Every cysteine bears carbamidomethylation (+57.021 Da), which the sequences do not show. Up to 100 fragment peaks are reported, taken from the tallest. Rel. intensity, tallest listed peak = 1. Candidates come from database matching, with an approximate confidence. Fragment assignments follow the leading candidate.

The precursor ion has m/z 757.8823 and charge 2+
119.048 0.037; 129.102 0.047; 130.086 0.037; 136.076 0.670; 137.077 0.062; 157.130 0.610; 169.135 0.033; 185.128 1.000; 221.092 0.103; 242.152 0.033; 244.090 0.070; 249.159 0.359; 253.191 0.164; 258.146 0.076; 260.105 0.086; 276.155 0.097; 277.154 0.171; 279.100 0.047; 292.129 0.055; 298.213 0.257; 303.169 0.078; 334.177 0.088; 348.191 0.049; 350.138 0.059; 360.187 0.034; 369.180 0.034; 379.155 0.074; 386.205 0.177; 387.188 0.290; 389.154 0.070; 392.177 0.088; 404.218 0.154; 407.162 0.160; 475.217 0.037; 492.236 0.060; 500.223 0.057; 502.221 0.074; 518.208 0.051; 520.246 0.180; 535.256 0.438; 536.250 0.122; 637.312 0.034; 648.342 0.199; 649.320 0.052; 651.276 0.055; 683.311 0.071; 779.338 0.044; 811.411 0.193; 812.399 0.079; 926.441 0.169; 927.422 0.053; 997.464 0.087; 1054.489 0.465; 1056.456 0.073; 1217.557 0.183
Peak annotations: 276.155 (y2 +EK); 404.218 (y3 +Q); 535.256 (y4 +M); 648.342 (y5 +L); 811.411 (y6 +Y); 926.441 (y7 +D); 997.464 (y8 +A); 1054.489 (y9 +G); 1217.557 (y10 +Y); 185.128 (b2 +LA); 298.213 (b3 +L); 129.102 (y1-H2O); 130.086 (y1-NH3); 258.146 (y2-H2O); 386.205 (y3-H2O); 387.188 (y3-NH3); 157.130 (a2); 221.092 (internal YG); 249.159 (internal LY-CO); 260.105 (internal MQ); 277.154 (internal LY); 279.100 (internal DY); 292.129 (internal YGA); 334.177 (internal LYG); 348.191 (internal ALY); 350.138 (internal ADY); 136.076 (immonium Y); 137.077 (immonium Y+i)
Call: LALYGADYLMQEK (99%)
Modified residues: none
Monoisotopic mass: 1513.7487 Da
Protein match: Formate acetyltransferase (pflB, A0A0H2ZQE4)
Position in protein: 187-199
Taxon: Streptococcus pneumoniae
Residues whose order the peaks leave open: L1-A2, E12-K13

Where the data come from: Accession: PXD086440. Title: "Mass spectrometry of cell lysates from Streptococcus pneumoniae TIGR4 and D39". The study covers Streptococcus pneumoniae TIGR4 and Streptococcus pneumoniae D39. Recorded for this sample: strain: D39; genotype: wild type; material: cell lysate; extract: size-exclusion fractions 4-5, >10 kDa, SDS-PAGE band. Digestion protease: trypsin. Data acquired on Q Exactive HF.